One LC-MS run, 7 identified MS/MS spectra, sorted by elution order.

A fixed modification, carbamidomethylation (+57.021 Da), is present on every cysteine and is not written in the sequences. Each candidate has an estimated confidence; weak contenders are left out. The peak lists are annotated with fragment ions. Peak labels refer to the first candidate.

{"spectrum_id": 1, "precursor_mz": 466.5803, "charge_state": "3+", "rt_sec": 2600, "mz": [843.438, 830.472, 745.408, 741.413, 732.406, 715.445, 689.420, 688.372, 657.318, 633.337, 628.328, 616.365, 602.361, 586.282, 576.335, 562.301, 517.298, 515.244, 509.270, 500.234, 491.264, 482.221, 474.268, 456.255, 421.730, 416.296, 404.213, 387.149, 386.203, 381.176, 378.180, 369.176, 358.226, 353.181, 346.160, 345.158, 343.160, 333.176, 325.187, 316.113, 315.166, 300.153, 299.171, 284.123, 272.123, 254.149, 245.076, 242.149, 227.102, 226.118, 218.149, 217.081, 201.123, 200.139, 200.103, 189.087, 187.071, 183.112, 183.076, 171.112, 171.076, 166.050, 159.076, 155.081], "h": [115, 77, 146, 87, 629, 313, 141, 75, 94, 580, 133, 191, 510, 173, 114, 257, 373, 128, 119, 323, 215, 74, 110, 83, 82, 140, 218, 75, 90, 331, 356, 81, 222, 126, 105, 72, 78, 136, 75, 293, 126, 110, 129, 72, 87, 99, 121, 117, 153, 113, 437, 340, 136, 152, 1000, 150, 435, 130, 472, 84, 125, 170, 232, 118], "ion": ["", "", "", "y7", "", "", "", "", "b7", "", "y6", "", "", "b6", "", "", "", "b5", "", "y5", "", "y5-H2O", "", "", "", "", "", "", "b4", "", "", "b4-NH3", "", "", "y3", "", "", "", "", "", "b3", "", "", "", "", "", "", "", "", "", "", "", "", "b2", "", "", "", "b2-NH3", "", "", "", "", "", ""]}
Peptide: AKDAEAALKPGPET
Probability correct: 90%
Neutral mass: 1396.719 Da
Order not fixed by the main ion series: A1-K2, P10-G11, P12-T14
Apparently also in the isolation window: ADEVLADAK (2+), giving b2 187.071, y2 218.149, b3 316.113, y3 333.176, y4 404.213, y5 517.298, y6 616.365, y7 745.408

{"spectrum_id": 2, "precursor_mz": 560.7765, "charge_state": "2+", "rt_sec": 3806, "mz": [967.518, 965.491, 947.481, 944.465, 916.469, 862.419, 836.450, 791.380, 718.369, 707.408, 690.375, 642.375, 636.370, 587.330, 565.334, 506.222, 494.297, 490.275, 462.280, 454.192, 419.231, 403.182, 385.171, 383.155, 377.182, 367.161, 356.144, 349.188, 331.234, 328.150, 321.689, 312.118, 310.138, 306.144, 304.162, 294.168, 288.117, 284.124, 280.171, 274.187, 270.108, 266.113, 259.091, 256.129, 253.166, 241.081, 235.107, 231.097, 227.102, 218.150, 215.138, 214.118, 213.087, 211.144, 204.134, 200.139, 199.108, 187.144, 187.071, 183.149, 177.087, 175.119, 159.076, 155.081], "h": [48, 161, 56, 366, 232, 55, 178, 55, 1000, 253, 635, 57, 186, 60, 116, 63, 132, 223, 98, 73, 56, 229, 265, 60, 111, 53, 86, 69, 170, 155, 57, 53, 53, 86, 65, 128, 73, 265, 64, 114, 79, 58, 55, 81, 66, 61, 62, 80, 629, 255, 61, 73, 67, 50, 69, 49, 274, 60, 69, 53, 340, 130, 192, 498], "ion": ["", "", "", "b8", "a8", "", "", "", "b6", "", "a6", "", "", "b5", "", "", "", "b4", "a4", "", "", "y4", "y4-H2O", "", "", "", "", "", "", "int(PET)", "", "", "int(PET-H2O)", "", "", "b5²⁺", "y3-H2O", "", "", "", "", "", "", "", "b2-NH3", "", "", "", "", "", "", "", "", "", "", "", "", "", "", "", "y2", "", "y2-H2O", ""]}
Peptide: LRGYPMPETG
Probability correct: 90%
Neutral mass: 1119.538 Da
Order not fixed by the main ion series: L1-Y4, P7-E8, T9-G10
Apparently also in the isolation window: GPEEAAAYIAK (2+), giving b2 155.081, y2 218.150, b3 284.124, y3 331.234, y4 494.297, y5 565.334, y6 636.370, y7 707.408, y8 836.450, y9 965.491

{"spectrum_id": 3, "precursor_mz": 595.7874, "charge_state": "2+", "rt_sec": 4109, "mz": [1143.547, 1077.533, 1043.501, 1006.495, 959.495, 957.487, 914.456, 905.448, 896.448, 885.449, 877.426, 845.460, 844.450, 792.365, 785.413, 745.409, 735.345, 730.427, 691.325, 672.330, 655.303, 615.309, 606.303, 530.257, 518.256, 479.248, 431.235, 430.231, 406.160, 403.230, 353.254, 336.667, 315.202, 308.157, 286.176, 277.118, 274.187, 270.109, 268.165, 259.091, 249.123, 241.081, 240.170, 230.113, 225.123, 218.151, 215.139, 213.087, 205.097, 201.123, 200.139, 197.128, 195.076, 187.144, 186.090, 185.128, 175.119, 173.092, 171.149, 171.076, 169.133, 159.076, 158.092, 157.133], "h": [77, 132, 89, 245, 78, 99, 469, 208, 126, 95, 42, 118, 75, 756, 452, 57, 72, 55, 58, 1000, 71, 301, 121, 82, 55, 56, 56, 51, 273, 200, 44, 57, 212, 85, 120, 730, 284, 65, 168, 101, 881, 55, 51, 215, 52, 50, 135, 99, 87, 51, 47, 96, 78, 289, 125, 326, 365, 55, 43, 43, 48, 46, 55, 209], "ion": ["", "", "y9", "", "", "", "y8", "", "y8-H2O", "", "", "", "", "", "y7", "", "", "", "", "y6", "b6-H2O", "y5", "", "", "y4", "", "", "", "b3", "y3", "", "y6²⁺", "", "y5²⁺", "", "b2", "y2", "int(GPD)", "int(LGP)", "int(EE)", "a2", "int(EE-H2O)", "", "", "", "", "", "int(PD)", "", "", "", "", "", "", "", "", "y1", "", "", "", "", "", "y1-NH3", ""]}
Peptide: FEELGPDEVR
Probability correct: 99%
Neutral mass: 1189.560 Da
Order not fixed by the main ion series: none

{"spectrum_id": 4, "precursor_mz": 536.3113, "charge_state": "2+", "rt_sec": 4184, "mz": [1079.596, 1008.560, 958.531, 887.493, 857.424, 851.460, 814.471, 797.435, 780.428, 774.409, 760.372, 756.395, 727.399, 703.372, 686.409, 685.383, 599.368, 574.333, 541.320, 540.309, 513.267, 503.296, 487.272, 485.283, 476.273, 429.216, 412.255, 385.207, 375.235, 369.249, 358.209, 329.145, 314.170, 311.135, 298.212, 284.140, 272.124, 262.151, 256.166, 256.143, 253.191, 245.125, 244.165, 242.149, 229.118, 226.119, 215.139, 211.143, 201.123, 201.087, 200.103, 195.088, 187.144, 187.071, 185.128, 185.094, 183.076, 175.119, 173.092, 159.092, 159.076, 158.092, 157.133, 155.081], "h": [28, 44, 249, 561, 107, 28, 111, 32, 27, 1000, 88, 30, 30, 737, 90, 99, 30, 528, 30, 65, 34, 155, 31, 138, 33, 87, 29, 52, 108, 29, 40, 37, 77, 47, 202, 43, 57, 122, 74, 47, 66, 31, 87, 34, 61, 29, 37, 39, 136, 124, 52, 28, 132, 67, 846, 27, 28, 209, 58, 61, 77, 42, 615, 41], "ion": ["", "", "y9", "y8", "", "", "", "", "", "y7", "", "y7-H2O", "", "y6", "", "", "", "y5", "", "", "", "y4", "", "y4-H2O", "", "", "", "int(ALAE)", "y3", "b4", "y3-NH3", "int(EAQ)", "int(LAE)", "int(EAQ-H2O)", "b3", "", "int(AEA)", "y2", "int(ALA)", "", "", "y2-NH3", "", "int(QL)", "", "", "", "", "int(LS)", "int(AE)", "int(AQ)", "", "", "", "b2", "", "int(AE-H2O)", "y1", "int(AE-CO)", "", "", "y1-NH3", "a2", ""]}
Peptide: LALAEAQLSR
Probability correct: 99%
Neutral mass: 1070.608 Da
Order not fixed by the main ion series: none

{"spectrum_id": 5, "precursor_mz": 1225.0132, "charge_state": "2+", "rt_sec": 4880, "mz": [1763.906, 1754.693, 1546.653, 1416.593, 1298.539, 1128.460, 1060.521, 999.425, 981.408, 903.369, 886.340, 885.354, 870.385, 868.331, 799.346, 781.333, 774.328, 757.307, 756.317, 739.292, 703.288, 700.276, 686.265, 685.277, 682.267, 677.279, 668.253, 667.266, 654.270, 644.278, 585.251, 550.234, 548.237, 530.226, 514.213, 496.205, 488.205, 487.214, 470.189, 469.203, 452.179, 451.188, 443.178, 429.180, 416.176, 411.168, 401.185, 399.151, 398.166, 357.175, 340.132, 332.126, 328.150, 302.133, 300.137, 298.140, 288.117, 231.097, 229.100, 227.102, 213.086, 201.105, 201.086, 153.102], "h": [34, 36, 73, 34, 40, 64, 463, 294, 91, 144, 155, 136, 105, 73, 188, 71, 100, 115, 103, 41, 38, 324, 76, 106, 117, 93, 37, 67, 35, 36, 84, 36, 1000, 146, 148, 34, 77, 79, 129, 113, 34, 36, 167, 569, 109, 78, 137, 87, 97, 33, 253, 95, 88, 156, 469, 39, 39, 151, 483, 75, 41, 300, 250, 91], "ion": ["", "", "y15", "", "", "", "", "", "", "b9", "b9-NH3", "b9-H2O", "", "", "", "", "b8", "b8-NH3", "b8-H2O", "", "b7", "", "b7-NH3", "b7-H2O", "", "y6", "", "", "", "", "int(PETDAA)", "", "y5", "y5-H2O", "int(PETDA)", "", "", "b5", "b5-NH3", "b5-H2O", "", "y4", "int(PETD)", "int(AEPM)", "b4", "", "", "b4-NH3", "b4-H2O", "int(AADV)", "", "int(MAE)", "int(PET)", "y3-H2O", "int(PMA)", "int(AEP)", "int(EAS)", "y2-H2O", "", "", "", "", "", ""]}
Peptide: ANTEASEAEPETDAADVAEPMAET
Probability correct: 85%
Not ruled out: something unlisted (15%)
Neutral mass: 2448.012 Da
Order not fixed by the main ion series: A1-E4, S6-E7, P10-A18, M21-T24

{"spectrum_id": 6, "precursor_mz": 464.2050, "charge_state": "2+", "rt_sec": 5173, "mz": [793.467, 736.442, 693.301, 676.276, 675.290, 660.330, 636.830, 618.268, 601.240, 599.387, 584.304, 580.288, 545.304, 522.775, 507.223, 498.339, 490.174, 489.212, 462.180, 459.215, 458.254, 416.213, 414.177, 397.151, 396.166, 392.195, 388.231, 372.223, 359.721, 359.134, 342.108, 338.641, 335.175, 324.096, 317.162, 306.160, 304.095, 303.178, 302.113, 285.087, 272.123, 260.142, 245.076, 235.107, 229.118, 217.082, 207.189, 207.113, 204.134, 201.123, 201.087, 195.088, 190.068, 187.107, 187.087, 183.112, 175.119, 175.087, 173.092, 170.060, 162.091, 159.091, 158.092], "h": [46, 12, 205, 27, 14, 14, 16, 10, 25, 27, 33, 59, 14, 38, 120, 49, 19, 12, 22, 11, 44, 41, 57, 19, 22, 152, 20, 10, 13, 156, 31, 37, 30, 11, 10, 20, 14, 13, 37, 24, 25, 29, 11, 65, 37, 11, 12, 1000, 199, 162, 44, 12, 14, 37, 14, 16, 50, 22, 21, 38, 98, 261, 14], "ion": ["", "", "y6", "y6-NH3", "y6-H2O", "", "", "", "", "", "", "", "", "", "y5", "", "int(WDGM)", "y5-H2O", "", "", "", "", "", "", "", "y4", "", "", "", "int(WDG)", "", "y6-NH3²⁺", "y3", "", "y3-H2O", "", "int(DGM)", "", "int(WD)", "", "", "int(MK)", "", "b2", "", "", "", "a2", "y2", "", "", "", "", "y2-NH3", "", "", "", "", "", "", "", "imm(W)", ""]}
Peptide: SFWDGMKG
Probability correct: 99%
Neutral mass: 926.395 Da
Order not fixed by the main ion series: S1-F2, K7-G8
Apparently also in the isolation window: DLAEAVGHTPLIR (3+), giving y1 175.119, b2 229.118, y4 498.339, y5 599.387, y6 736.442, y7 793.467

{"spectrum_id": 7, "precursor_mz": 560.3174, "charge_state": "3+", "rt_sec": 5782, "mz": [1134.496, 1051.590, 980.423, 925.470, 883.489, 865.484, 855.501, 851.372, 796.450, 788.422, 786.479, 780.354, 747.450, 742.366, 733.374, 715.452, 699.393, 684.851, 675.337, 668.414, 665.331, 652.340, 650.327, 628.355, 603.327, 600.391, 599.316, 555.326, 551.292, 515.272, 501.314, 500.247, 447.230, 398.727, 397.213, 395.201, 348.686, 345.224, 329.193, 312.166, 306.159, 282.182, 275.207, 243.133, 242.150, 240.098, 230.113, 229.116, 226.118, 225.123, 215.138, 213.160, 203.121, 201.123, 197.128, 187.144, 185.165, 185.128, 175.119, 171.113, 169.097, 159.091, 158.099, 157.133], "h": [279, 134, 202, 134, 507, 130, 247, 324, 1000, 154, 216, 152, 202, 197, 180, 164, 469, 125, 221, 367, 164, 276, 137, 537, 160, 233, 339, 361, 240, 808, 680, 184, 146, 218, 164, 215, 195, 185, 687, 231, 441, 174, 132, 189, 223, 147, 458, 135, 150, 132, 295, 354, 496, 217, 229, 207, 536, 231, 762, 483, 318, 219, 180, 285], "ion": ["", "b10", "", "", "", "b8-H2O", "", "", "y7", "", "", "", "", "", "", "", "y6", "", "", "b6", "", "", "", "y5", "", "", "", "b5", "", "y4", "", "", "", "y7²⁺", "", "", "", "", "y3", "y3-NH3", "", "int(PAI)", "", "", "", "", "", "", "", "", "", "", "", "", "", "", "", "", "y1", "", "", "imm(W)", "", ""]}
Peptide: ADRLVLQSPAIWPGR
Probability correct: 99%
Neutral mass: 1677.930 Da
Order not fixed by the main ion series: A1-V5, Q7-S8, P13-G14

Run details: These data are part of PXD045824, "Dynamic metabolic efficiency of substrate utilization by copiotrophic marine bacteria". The study covers Alteromonas macleodii and Ruegeria pomeroyi DSS-3. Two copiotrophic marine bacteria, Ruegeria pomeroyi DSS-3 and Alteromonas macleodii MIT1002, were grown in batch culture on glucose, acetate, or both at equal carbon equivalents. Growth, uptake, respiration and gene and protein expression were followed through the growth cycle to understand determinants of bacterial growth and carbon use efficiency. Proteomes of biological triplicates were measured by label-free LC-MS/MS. Experimental condition: strain: DSS-3; material: cells; medium: acetate. The digestion used trypsin. Mass spectrometer: Orbitrap Fusion.